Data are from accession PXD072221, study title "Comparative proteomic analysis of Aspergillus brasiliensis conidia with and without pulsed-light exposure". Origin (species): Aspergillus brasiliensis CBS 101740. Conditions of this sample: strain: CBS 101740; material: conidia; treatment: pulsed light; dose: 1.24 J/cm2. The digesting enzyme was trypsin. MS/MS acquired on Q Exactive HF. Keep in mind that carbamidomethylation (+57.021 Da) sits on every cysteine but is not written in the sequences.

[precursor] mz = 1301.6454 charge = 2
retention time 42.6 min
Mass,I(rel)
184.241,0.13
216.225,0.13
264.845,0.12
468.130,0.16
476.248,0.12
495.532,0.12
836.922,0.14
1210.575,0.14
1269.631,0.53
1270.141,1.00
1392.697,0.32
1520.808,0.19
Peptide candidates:
* FAKEIGSSM[Oxidation]DKPSSINEAAITSFR [0.60]
Neutral mass: 2601.276 Da
Ions assigned: [(476.248, "b4"), (1210.575, "b11"), (1392.697, "y13"), (1520.808, "y14")]